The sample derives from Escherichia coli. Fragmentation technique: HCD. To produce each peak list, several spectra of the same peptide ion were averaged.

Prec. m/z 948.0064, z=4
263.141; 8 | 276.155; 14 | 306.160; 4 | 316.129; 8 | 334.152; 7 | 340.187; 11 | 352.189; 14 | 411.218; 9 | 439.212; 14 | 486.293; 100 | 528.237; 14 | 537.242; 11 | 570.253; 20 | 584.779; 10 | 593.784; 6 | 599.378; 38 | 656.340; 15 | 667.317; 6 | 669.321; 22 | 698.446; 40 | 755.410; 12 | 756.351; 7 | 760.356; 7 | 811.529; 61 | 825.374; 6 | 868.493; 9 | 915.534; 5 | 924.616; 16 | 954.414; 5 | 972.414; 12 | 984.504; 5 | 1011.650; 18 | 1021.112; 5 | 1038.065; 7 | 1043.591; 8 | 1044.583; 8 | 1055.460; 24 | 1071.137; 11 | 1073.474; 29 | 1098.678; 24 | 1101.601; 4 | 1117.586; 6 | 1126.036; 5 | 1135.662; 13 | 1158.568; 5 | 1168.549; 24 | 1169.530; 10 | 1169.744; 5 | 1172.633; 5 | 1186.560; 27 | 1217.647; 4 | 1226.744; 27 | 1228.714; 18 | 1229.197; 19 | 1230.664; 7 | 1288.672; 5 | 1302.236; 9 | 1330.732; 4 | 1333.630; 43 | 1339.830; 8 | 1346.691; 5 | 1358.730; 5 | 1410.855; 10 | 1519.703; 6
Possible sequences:
#1 VAMHMVSSETLFWETMEKLKALGASSILVLPIEK: 0.99
Mods: none
Chemical formula: C172H282N40O49S3
Bond coverage: 23 of 33
Source protein: ATP phosphoribosyltransferase (hisG, P60757)
Location: 263-296
Taxon: Escherichia coli
Order not shown by the fragments: A2-H4, S8-E9, T15-L19, G23-A24, P31-I32, E33-K34
Identified fragments: y2 at 276.155 | y4 at 486.293 | y5 at 599.378 | y6 at 698.446 | y7 at 811.529 | y8 at 924.616 | y9 at 1011.650 | y10 at 1098.678 | y12 at 1226.744 | y13 at 1339.830 | y14 at 1410.855 | y20^2 at 1071.137 | y21^2 at 1135.662 | y22^2 at 1228.714 | y23^2 at 1302.236 | y23^3 at 868.493 | y33^3 at 1230.664 | b4 at 439.212 | b5 at 570.253 | b6 at 669.321 | b7 at 756.351 | b9 at 972.414 | b10 at 1073.474 | b10^2 at 537.242 | b11 at 1186.560 | b11^2 at 593.784 | b12 at 1333.630 | b12^2 at 667.317 | b13 at 1519.703 | b13^2 at 760.356 | b19^2 at 1126.036 | b8-H2O at 825.374 | b9-H2O at 954.414 | b10-H2O at 1055.460 | b10-H2O^2 at 528.237 | b11-H2O at 1168.549 | b11-H2O^2 at 584.779 | a4 at 411.218 | a11 at 1158.568 | internal FW-CO at 306.160 | internal WE at 316.129 | internal FW at 334.152 | internal PIE at 340.187 | y22^2 isotope at 1229.197